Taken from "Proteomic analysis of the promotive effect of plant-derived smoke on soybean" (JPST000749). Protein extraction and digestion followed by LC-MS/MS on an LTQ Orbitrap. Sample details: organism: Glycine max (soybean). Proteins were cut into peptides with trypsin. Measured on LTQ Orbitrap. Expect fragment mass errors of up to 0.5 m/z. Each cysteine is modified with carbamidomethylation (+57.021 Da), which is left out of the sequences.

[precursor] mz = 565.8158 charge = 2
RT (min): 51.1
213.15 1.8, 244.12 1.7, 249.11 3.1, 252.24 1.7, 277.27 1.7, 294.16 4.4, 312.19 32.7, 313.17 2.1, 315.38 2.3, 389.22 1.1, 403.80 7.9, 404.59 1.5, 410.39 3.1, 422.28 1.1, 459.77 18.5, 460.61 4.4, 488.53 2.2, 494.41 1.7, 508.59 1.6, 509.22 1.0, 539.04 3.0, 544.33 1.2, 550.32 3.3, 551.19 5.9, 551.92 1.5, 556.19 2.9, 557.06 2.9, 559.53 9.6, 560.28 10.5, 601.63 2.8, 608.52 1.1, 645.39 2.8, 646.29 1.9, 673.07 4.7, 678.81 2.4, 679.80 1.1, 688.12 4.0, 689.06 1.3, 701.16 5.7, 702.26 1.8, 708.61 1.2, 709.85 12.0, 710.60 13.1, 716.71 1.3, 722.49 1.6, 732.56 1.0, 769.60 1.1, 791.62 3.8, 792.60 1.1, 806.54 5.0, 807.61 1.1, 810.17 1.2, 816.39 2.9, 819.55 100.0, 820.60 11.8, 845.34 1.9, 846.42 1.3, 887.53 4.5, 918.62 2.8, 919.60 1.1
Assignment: DPVPFFLAPK (prob. 99%)
Modified residues: none | Chemical formula: C57H83N11O13 | Calculated mass: 1129.6172 Da | Precursor error: -0.1 ppm | Bond coverage: 5 of 9 | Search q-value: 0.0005
Assigned peaks:
- y7, 819.55
- b3, 312.19
- y8^2, 459.77
- y7 iso1, 820.60
- b8, 887.53
- b3-18, 294.16
- b7, 816.39
- b5, 556.19
- y8, 918.62
- y3, 315.38
- y8 iso1, 919.60